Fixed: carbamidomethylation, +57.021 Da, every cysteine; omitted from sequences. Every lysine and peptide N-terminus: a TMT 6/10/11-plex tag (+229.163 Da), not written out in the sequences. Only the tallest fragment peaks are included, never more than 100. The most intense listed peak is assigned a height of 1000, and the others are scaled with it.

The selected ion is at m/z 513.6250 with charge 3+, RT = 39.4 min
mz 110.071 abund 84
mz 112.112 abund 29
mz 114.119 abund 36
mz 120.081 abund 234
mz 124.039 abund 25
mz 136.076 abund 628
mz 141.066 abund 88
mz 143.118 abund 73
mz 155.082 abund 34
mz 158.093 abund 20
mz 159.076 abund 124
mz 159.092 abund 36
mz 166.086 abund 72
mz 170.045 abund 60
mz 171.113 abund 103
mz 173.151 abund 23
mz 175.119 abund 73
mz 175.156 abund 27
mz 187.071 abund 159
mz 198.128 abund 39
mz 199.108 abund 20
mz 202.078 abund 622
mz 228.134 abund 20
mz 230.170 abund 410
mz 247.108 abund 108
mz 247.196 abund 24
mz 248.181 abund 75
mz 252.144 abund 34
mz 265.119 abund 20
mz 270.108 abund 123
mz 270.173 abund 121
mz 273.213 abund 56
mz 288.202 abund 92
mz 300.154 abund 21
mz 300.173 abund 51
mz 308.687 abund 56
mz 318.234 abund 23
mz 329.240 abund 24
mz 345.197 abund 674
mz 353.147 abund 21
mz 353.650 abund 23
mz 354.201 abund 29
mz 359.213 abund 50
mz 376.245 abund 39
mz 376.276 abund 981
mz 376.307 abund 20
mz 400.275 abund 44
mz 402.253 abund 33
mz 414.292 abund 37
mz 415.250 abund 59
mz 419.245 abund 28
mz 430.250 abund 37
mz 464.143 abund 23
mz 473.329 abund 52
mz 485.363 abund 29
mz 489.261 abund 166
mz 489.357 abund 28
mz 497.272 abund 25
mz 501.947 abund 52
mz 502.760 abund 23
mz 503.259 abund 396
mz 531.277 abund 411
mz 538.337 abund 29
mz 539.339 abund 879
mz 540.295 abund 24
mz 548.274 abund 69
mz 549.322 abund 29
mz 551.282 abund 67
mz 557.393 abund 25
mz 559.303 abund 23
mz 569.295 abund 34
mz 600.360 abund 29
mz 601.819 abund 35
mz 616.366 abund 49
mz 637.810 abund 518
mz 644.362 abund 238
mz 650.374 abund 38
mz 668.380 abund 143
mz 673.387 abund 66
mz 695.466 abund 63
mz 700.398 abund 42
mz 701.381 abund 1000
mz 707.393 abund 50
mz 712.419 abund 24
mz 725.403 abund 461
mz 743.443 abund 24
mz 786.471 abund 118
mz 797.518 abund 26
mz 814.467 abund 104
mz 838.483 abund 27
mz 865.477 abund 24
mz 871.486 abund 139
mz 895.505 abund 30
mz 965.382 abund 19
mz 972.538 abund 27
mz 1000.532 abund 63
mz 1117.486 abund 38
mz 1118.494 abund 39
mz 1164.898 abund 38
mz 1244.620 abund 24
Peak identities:
376.276	y1
539.339	y2
270.173	y2^2+
668.380	y3
725.403	y4
838.483	y5
895.505	y6
345.197	b1
531.277	b2
644.362	b3
701.381	b4
814.467	b5
871.486	b6
1000.532	b7
650.374	y3-H2O
707.393	y4-H2O
354.201	y4-H2O^2+
616.366	a3
673.387	a4
786.471	a5
972.538	a7
143.118	int LG-CO
159.076	int GE-CO
171.113	int LG
187.071	int GE
228.134	int GLG
300.154	int LGE
136.076	imm. Y
159.092	imm. W
230.170	cleaved tag
Best hit: N[Deamidated]WLGLGEYK 99%
Calculated mass: 1537.8546 Da
Mass error: -0.9 ppm
Residues the ladder does not order: none

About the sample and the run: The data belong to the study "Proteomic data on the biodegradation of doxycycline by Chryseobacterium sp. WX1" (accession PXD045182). The biological material was derived from Chryseobacterium sp. P567. Conditions of this sample: strain: WX1; material: cells; time: 24 h; medium: doxycycline degradation medium. The protease here was trypsin. Peptides were fragmented with HCD and the spectra were recorded on Orbitrap Exploris 480.